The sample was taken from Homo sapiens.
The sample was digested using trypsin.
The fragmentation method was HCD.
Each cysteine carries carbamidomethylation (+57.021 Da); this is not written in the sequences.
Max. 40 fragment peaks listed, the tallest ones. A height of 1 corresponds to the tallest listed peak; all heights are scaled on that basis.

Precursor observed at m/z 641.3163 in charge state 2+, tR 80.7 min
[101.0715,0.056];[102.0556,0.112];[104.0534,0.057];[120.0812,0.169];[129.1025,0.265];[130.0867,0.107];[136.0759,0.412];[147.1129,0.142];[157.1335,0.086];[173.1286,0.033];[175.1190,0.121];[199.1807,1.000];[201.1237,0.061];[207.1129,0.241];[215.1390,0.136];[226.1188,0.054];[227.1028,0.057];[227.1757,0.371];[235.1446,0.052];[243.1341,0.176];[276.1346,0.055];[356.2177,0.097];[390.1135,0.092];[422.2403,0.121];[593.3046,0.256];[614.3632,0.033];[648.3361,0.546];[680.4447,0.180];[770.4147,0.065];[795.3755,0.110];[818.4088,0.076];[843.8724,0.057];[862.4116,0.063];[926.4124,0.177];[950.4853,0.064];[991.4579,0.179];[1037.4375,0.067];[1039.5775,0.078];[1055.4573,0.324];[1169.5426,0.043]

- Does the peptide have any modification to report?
  Modified: yes (oxidation on M5).

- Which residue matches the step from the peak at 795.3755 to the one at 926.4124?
  That is a gap of 131.0369, so it matches methionine (M) (residue mass 131.0405).

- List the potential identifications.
  IIEMM[+15.9949]PEFQK
Chance of being right: 0.95

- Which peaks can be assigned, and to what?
  147.1129 [y1]; 422.2403 [y3]; 648.3361 [y5]; 795.3755 [y6]; 926.4124 [y7]; 1055.4573 [y8]; 227.1757 [b2]; 356.2177 [b3]; 129.1025 [y1-H2O]; 130.0867 [y1-NH3]; 862.4116 [y7-CH4SO]; 991.4579 [y8-CH4SO]; 1037.4375 [y8-H2O]; 199.1807 [a2]; 215.1390 [IE-CO internal]; 227.1028 [PE internal]; 243.1341 [IE internal]; 276.1346 [FQ internal]; 101.0715 [Q immonium]; 102.0556 [E immonium]; 104.0534 [M immonium]; 120.0812 [F immonium]

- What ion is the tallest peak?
  The signal at m/z 199.1807 is annotated a2: the first 2 residues (II), charge 1+, minus CO.

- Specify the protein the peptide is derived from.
  Cytosolic 5'-nucleotidase 3A (NT5C3A, Q9H0P0), residues 48 to 57.

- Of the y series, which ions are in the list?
  y1, y3, y5, y6, y7 and y8.